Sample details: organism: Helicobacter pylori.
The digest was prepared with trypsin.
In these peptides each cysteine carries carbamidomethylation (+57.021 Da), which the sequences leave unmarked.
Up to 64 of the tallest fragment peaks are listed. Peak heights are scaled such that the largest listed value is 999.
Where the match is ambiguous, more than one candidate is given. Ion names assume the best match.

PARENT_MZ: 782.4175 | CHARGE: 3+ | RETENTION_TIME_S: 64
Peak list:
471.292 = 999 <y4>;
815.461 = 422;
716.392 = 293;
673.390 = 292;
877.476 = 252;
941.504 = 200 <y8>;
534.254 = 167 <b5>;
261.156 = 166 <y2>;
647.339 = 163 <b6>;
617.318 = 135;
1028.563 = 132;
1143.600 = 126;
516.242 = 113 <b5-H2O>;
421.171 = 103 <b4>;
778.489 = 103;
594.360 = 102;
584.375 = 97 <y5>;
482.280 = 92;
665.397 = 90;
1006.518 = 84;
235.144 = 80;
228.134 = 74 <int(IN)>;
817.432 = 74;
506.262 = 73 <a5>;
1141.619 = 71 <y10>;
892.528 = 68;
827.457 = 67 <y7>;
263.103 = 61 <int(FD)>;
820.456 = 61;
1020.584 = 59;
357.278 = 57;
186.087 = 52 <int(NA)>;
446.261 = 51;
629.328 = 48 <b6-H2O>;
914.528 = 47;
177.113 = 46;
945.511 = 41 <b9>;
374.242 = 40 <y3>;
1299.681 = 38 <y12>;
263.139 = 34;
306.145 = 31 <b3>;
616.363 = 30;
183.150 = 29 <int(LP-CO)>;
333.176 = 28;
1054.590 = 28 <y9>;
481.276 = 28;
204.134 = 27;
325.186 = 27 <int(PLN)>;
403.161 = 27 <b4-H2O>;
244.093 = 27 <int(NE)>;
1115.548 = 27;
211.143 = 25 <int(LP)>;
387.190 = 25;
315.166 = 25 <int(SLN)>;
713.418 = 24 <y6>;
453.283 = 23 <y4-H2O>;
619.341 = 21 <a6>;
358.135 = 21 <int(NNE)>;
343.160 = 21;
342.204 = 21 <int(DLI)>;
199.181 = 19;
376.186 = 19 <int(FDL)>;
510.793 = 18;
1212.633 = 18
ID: SAFDLIINATSASLNNELPLNK
Posterior probability: 0.99
Elemental formula: C103H169N27O35; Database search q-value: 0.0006; Measured neutral mass: 2344.231 Da; Order not fixed by the main ion series: S1-F3, I7-A9, S11-A12, N21-K22